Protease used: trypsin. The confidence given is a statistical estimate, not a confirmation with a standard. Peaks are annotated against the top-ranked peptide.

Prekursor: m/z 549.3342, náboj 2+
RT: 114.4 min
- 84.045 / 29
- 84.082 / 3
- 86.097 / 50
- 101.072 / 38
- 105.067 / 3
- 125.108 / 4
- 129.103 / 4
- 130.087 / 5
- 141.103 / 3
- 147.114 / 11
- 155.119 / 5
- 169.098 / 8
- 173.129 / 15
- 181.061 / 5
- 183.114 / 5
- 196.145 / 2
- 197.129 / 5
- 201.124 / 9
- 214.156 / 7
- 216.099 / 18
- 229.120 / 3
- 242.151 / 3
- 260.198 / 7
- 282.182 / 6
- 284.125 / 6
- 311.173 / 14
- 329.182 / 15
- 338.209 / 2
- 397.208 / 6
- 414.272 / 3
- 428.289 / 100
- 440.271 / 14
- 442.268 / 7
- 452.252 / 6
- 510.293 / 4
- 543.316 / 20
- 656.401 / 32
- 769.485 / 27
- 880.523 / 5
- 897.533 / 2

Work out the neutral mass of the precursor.
It is 1096.654 Da, since (m/z − 1.00728) × 2 gives that value.

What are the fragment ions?
y1 +K (147.11), y2 +I (260.20), y4 +PA (428.29), y5 +D (543.32), y6 +I (656.40), y7 +L (769.49), b2 +LS (201.12), b3 +Q (329.18), b4 +L (442.27), y1-H2O (129.10), y1-NH3 (130.09), y8-NH3 (880.52), y8-H2O 2+ (440.27), b2-H2O (183.11), b3-H2O (311.17), a2 (173.13), a4 (414.27), int. PA-CO (141.10), int. PA (169.10), int. QL-CO (214.16), int. SQ (216.10), int. ID (229.12), int. QL (242.15), int. PAI (282.18), int. DPA (284.13), int. IDPA (397.21), immonium Q-NH3 (84.05), immonium K-NH3 (84.08), immonium L/I (86.10), immonium Q (101.07)

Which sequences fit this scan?
- LSQLIDPAIK: 0.99